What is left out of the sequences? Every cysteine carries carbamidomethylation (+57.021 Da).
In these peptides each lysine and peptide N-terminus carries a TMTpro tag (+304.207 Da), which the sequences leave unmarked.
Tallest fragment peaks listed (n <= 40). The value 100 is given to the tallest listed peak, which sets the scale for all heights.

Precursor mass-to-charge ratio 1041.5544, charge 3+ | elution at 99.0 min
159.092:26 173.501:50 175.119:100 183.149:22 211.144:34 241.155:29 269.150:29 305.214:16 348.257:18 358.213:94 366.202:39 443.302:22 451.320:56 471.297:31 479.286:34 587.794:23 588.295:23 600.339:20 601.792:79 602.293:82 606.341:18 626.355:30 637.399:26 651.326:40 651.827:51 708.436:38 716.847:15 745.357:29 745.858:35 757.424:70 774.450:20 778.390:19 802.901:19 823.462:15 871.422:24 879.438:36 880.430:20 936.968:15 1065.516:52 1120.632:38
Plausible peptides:
#1 VSDGDTWHVMGLSSLLPSLDAWK - 0.99
Modified residues: only the fixed ones | Formula: C129[13C]14H222N30[15N]4O41S | Theoretical neutral mass: 3121.6404 Da | Share of listed intensity explained: 47% | Bond coverage: 13 of 22 | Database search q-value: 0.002 | Source protein: D-3-phosphoglycerate dehydrogenase (Phgdh, O08651) | Protein positions: 500-522 | Protein's organism: Rattus norvegicus
Annotation:
159.092 26 immonium W
173.501 50 unassigned
175.119 100 unassigned
183.149 22 unassigned
211.144 34 unassigned
241.155 29 unassigned
269.150 29 unassigned
305.214 16 tag ion
348.257 18 unassigned
358.213 94 unassigned
366.202 39 unassigned
443.302 22 unassigned
451.320 56 y1
471.297 31 unassigned
479.286 34 unassigned
587.794 23 unassigned
588.295 23 unassigned
600.339 20 unassigned
601.792 79 b8^2
602.293 82 b8^2 M+1
606.341 18 b3
626.355 30 unassigned
637.399 26 y2
651.326 40 b9^2
651.827 51 b9^2 M+1
708.436 38 y3
716.847 15 b10^2
745.357 29 b11^2
745.858 35 b11^2 M+1
757.424 70 unassigned
774.450 20 unassigned
778.390 19 b5
802.901 19 unassigned
823.462 15 y4
871.422 24 unassigned
879.438 36 b6
880.430 20 unassigned
936.968 15 unassigned
1065.516 52 b7
1120.632 38 y7

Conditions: The sample is from Rattus norvegicus. Sample details: material: whole brain. The protein sample was treated with trypsin for digestion. Instrument and fragmentation method: Orbitrap Fusion, HCD.